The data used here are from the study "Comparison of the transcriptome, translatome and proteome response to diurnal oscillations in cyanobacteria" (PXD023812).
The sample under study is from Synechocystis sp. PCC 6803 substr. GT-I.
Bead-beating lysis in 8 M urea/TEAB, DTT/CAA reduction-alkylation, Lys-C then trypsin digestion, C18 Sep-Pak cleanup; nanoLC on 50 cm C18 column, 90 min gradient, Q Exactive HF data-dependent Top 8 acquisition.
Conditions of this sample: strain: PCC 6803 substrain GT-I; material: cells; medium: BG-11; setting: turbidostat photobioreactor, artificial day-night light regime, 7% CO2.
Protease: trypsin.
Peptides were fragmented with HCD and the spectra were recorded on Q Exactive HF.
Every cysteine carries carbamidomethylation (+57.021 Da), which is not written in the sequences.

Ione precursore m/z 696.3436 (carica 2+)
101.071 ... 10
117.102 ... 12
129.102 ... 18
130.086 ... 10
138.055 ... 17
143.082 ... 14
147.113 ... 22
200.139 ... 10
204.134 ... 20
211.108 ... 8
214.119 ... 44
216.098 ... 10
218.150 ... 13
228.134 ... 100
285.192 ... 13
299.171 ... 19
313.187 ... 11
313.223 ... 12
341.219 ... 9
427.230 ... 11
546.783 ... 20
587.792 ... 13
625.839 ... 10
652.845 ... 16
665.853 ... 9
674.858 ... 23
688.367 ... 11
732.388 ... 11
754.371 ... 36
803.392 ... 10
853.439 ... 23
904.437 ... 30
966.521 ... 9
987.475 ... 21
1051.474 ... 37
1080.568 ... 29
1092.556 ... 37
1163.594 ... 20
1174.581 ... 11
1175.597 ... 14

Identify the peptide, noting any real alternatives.
  GGLIM(ox)TNNEELGK (confident, 99%)

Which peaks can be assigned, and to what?
y1-H2O+ 129.10, y1-NH3+ 130.09, y1+ 147.11, a3+ 200.14, y2+ 204.13, b3+ 228.13, a4+ 313.22, b4+ 341.22, y7+ 803.39, y8+ 904.44, y9-CH4SO+ 987.48, y9+ 1051.47

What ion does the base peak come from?
The annotation at m/z 228.134 is b3+, which stands for the first 3 residues (GGL), charge 1+.

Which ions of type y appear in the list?
y1, y2, y7, y8 and y9.